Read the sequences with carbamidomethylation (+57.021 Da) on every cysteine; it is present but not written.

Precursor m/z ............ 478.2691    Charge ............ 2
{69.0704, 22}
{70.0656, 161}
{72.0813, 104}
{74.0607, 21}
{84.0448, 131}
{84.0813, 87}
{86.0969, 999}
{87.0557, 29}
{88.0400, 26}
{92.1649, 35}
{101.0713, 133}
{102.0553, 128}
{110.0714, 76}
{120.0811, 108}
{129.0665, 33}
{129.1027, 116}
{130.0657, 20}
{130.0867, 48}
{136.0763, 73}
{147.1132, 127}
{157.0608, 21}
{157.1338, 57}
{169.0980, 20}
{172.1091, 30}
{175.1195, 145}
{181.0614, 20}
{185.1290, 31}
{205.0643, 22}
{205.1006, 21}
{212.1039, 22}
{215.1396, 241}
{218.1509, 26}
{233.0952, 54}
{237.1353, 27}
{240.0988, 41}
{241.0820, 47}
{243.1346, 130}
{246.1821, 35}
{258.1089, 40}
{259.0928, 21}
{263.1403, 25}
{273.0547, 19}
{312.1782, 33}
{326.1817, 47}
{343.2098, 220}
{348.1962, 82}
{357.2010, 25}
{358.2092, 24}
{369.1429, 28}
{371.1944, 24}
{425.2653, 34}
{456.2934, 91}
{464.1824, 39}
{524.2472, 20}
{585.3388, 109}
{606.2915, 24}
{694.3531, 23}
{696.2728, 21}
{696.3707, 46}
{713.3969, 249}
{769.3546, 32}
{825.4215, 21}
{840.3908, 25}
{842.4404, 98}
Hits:
1. IEQELPAR - very high
Modifications: none; Precursor error: +10.7 ppm; Matched intensity: 65%; Cleavages seen: 6 of 7; Source protein: Neuronal pentraxin receptor (Nptxr, Q99J85); Position in protein: 202-209; Stretches of unproven order: P6-A7
Ion assignments: L/I immonium 86.0969 | y_6 713.3969 | a_2 215.1396 | y_3 343.2098 | P immonium 70.0656 | y_1 175.1195 | Q immonium 101.0713 | E-18 immonium 84.0448 | b_2 243.1346 | E immonium 102.0553 | y_5 585.3388 | y_7 842.4404 | y_4 456.2934 | y_6-18(2+) 348.1962 | y_3-17 326.1817 | y_6-17 696.3707 | EQ-18 internal 240.0988 | EQ internal 258.1089 | y_6(2+) 357.2010 | b_3 371.1944 | PA internal 169.0980

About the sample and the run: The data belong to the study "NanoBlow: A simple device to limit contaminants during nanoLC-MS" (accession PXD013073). The analysed material came from Mus musculus. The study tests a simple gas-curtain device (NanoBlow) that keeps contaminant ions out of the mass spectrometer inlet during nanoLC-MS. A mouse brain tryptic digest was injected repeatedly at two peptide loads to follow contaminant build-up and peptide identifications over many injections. Sample conditions: material: brain tryptic digest; dose: 100 ng peptide injected. Proteins were proteolysed with trypsin. For these measurements the instrument was Q Exactive and fragmentation was done by HCD.